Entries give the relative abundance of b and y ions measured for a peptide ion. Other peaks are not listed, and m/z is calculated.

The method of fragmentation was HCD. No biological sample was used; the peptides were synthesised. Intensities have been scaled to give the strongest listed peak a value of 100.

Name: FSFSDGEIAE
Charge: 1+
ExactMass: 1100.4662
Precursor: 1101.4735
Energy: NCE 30
mz_array: [148.060,219.098,235.108,332.182,382.176,469.208,584.235,641.257,770.299,883.383]
intensity_array: [13,20,100,16,17,26,34,15,81,14]
label: ["y1","y2","b2","y3","b3","b4","b5","b6","b7","b8"]

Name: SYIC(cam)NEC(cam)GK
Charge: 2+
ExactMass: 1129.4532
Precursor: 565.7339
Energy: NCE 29
mz_array: [147.113,204.134,251.103,364.165,384.144,440.686,493.208,522.218,607.250,767.281,880.365]
intensity_array: [6,5,54,13,2,18,8,2,30,100,78]
label: ["y1","y2","b2","y3","y6++","y7++","y4","y8++","y5","y6","y7"]

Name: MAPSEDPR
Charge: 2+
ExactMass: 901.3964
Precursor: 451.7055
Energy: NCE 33
mz_array: [175.119,203.085,272.172,350.667,516.241,603.273,700.326,771.363]
intensity_array: [4,6,100,9,2,9,18,2]
label: ["y1","b2","y2","y6++","y4","y5","y6","y7"]

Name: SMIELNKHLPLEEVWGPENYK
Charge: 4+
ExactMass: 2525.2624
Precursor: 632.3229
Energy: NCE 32
mz_array: [147.113,219.080,310.176,325.661,332.164,354.172,424.219,426.241,447.211,461.206,477.247,533.789,553.262,574.291,582.316,626.326,638.858,650.314,688.333,689.362,703.379,707.336,767.900,817.435,893.415,910.474,938.985,953.487,1066.571]
intensity_array: [13,30,8,30,14,15,13,2,12,13,5,5,11,6,6,5,5,58,3,8,19,100,62,29,46,2,2,4,20]
label: ["y1","b2","y2","y5++","b3","y6++","y3","b11+++","y7++","b4","b8++","b9++","y4","b5","b10++","b16+++","b11++","y5","b6","y17+++","b12++","y6","b13++","b14++","y7","b15++","b16++","b8","b9"]

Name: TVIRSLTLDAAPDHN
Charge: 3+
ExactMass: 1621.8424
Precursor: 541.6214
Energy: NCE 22
mz_array: [201.123,241.603,270.120,277.122,312.640,370.154,385.147,386.240,426.696,442.782,477.220,482.199,500.295,535.814,553.237,557.341,571.332,624.274,655.328,670.425,711.870,739.301,771.472,852.385,884.556,953.432,999.583,1070.620,1141.658]
intensity_array: [26,18,6,8,3,7,2,8,7,5,3,100,42,35,35,2,7,27,3,11,46,38,30,5,14,3,13,8,4]
label: ["b2","y4++","y2","y5++","y6++","y7++","y3","b7++","y8++","b8++","y9++","y4","b9++","b10++","y5","b5","b11++","y6","y12++","b6","y13++","y7","b7","y8","b8","y9","b9","b10","b11"]

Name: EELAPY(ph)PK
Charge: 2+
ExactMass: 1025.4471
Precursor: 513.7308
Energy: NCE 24
mz_array: [147.113,244.166,259.092,292.628,328.146,372.177,384.688,443.214,487.195,584.248,655.285,768.369]
intensity_array: [1,6,14,5,5,6,3,2,3,100,34,20]
label: ["y1","y2","b2","y4++","y5++","b3","y6++","b4","y3","y4","y5","y6"]

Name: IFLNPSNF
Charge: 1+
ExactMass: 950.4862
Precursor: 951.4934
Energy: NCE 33
mz_array: [166.086,261.160,280.129,367.161,374.244,464.214,488.287,578.257]
intensity_array: [4,53,25,11,15,100,10,10]
label: ["y1","b2","y2","y3","b3","y4","b4","y5"]

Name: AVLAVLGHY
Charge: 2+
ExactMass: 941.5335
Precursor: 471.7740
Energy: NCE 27
mz_array: [171.113,182.081,284.197,294.661,319.140,355.234,376.162,386.721,454.302,489.246,588.314,659.351,772.435,871.504]
intensity_array: [62,18,40,3,25,18,36,11,7,40,66,85,100,2]
label: ["b2","y1","b3","y5++","y2","b4","y3","y7++","b5","y4","y5","y6","y7","y8"]